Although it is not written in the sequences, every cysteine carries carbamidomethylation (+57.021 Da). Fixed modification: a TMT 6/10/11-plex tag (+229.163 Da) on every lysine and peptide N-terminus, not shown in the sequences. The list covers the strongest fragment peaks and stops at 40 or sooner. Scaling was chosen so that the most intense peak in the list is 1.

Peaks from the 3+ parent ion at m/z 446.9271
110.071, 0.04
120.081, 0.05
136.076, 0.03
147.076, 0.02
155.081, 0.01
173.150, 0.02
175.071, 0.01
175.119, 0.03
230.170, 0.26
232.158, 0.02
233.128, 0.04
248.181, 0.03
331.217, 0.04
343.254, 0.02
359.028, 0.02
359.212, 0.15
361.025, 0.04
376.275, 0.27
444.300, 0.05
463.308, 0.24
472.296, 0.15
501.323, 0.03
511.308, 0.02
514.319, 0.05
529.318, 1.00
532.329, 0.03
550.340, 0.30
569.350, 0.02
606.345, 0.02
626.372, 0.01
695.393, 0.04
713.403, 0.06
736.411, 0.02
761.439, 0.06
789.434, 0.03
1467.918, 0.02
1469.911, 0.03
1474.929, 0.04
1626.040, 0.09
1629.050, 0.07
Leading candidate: ELGPYSSK (99%)
Chemical formula: C55[13C]8H101N11[15N]2O18
Mass error: -0.1 ppm
Explained intensity: 82%
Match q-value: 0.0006
Species: Homo sapiens
Residues whose order the peaks leave open: none
Peaks accounted for:
376.28	y1 +K
463.31	y2 +S
232.16	y2²⁺
550.34	y3 +S
713.40	y4 +Y
359.21	b1 +E
472.30	b2 +L
529.32	b3 +G
626.37	b4 +P
789.43	b5 +Y
532.33	y3-H2O
695.39	y4-H2O
511.31	b3-H2O
331.22	a1
444.30	a2
501.32	a3
761.44	a5
147.08	internal SS-CO
155.08	internal GP
175.07	internal SS
136.08	imm Y
230.17	cleaved tag

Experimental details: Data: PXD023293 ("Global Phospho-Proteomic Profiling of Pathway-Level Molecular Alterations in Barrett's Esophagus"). The sample material stems from Homo sapiens. Enzymatic digestion was performed using trypsin. The data come from Q Exactive HF-X. The software merged each recognised isotope cluster into one peak at charge 1.